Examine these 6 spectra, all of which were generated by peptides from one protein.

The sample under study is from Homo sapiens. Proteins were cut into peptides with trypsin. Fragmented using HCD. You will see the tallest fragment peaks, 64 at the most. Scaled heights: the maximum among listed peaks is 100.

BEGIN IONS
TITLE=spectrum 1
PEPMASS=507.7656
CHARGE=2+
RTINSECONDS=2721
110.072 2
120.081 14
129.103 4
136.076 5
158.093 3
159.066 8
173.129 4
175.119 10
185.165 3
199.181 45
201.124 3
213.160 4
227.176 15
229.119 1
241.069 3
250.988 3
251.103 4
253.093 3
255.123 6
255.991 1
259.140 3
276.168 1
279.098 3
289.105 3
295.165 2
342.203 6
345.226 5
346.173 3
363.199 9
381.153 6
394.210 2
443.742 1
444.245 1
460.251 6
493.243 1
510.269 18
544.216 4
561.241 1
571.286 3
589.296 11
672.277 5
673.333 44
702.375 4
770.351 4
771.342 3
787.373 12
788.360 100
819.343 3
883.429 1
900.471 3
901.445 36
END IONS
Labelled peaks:
y1 175.12
y2 276.17
y3 363.20
y4 510.27
y5 673.33
y6 788.36
y7 901.45
b2 227.18
b3 342.20
y1-NH3 158.09
y2-NH3 259.14
y3-NH3 346.17
y4-NH3 493.24
y6-H2O 770.35
y7-H2O 883.43
a2 199.18
internal LN(deam)-CO 201.12
internal LN(deam) 229.12
internal N(deam)Y-CO 251.10
internal N(deam)Y 279.10
immonium F 120.08
immonium Y 136.08
Putative peptide: ILN(deam)YFSTR, probability 0.99

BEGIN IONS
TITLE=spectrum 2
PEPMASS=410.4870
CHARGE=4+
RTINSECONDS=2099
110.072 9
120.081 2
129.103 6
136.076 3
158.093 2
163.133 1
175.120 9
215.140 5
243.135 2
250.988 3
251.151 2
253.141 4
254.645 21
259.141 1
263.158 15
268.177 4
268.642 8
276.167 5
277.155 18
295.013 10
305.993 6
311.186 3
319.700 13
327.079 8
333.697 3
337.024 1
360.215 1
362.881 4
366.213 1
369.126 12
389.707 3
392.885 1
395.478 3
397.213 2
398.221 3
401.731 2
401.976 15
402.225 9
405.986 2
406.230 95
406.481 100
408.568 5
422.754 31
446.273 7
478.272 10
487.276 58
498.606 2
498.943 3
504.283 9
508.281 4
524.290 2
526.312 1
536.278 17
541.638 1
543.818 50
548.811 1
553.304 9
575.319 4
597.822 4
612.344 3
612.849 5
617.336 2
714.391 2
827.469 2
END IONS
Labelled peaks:
y1 175.12
y2 276.17
y4 446.27
y5 575.32
y6++ 366.21
y7++ 422.75
y8++ 487.28
y9++ 543.82
y9+++ 362.88
y10++ 612.34
y10+++ 408.57
y12+++ 504.28
b4 553.30
b4++ 277.16
b5++ 333.70
b6++ 398.22
y1-NH3 158.09
y2-NH3 259.14
y6-NH3 714.39
y7-NH3 827.47
y8-H2O++ 478.27
b2-NH3 268.18
b4-NH3 536.28
b4-NH3++ 268.64
b6-NH3++ 389.71
b10-NH3++ 617.34
parent-H2O++++ 405.99
parent-NH3++++ 406.23
internal LT 215.14
internal LE 243.14
internal HL 251.15
immonium H 110.07
parent-NH3++++ isotope 406.48
Putative peptide: KRMHLELREGLTR, probability 0.99

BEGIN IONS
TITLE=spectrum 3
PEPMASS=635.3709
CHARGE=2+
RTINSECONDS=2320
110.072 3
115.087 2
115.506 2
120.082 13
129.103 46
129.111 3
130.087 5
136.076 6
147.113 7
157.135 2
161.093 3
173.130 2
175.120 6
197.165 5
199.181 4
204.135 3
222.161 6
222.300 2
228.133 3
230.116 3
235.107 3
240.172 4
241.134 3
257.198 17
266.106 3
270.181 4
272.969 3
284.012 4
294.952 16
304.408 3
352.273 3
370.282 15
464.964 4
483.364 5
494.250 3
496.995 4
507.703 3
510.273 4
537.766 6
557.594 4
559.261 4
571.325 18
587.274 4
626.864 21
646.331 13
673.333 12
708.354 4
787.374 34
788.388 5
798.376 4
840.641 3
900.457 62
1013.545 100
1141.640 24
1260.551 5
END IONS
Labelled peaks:
y1 175.12
y4 510.27
y5 673.33
y6 787.37
y7 900.46
y8 1013.55
y9 1141.64
y9++ 571.33
b2 257.20
b3 370.28
b4 483.36
b2-NH3 240.17
b3-H2O 352.27
parent-NH3++ 626.86
internal LN 228.13
internal FS 235.11
immonium F 120.08
immonium Y 136.08
Putative peptide: KKILNYFSTR, probability 0.99

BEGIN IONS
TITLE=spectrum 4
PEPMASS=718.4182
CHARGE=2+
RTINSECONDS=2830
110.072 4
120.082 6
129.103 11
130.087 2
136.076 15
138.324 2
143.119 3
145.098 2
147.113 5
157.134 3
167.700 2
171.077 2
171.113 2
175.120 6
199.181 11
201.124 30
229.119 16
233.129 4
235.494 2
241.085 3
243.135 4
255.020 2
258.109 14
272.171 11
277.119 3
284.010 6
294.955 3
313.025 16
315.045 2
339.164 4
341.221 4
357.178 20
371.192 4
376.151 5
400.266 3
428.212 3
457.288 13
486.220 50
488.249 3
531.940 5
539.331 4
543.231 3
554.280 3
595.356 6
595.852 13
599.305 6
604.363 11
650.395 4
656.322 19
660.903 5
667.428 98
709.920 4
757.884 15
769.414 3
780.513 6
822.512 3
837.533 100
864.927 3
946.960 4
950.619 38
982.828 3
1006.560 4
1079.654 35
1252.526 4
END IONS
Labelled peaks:
y1 147.11
y3 400.27
y4 457.29
y6 667.43
y7 780.51
y8 837.53
y9 950.62
y10 1079.65
y11++ 604.36
y12++ 660.90
b2 229.12
b3 357.18
b4 486.22
b5 599.31
b6 656.32
b7 769.41
y1-H2O 129.10
y1-NH3 130.09
y6-NH3 650.40
y11-H2O++ 595.36
y11-NH3++ 595.85
b3-H2O 339.16
a2 201.12
internal IG-CO 143.12
internal IG 171.11
internal EI 243.14
internal QE 258.11
internal LQE 371.19
internal QEIG 428.21
Putative peptide: DLQEIGIPLGPRK, probability 0.99

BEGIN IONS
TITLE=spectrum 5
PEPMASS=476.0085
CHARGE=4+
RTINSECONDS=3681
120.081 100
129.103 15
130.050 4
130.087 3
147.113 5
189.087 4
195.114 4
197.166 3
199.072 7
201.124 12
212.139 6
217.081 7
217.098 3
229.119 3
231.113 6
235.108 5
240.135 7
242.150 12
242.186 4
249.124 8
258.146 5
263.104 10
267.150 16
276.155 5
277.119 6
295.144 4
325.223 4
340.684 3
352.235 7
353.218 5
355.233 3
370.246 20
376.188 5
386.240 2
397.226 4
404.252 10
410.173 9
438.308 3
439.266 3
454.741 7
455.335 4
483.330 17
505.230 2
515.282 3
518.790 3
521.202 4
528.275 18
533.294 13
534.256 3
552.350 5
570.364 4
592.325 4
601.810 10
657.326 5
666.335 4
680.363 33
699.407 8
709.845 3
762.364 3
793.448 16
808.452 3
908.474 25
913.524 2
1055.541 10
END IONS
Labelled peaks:
y1 147.11
y2 276.16
y3 404.25
y4 533.29
y4++ 267.15
y5 680.36
y5++ 340.68
y6 793.45
y6++ 397.23
y7 908.47
y7++ 454.74
y8 1055.54
y8++ 528.28
y9++ 601.81
y10++ 666.34
y11++ 709.85
b2 242.19
b3 370.25
b4 483.33
b5 570.36
b6 699.41
y1-H2O 129.10
y1-NH3 130.09
y2-H2O 258.15
y3-H2O 386.24
y4-H2O 515.28
y10-H2O++ 657.33
b3-H2O 352.24
b3-NH3 353.22
b5-H2O 552.35
a4 455.34
internal SE-CO 189.09
internal SE-H2O 199.07
internal LS 201.12
internal SE 217.08
internal DI 229.12
internal FD-CO 235.11
internal LQ 242.15
internal EF-CO 249.12
internal FD 263.10
internal EF 277.12
internal FF 295.14
internal LQL 355.23
internal FDI 376.19
internal FFD 410.17
internal DIFE 505.23
internal FEKE 534.26
immonium F 120.08
Putative peptide: KLQLSEFFDIFEKEK, probability 0.99

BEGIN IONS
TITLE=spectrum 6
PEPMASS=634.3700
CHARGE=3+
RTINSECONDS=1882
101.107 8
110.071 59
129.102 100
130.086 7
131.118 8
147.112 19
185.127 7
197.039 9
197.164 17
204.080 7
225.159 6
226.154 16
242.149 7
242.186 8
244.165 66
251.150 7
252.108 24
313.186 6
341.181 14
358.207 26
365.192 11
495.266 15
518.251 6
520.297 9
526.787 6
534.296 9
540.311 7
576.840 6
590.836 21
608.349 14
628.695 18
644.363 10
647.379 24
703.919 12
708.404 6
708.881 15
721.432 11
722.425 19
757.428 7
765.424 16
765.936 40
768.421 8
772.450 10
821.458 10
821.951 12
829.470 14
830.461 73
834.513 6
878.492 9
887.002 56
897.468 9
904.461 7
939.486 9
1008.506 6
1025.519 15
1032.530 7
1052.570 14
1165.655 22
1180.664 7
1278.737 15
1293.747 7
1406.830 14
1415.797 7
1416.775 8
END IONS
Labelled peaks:
y1 147.11
y2 244.17
y3 358.21
y4 495.27
y5 608.35
y6 721.43
y7 834.51
y12++ 722.43
y13++ 765.94
y14++ 830.46
y15++ 887.00
b2 242.19
b9++ 534.30
b10 1180.66
b10++ 590.84
b11 1293.75
b11++ 647.38
b12 1406.83
b12++ 703.92
b13++ 772.45
b14++ 829.47
y1-H2O 129.10
y1-NH3 130.09
y2-H2O 226.15
y3-NH3 341.18
y13-NH3++ 757.43
y14-H2O++ 821.46
y14-NH3++ 821.95
y15-NH3++ 878.49
b2-NH3 225.16
a1 101.11
parent-NH3+++ 628.70
internal LH 251.15
internal HN 252.11
internal LHN 365.19
immonium H 110.07
Putative peptide: KLESPNREIIILHNPK, probability 0.99

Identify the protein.
Triacylglycerol hydrolase DDHD2 (DDHD2, O94830).

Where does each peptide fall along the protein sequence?
KLESPNREIIILHNPK (152-167), KLQLSEFFDIFEKEK (396-410), DLQEIGIPLGPRK (423-435), KKILNYFSTR (435-444), ILNYFSTR (437-444), KRMHLELREGLTR (569-581).

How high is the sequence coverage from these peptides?
Residues covered: 66; residues in the protein: 711; coverage: 9%.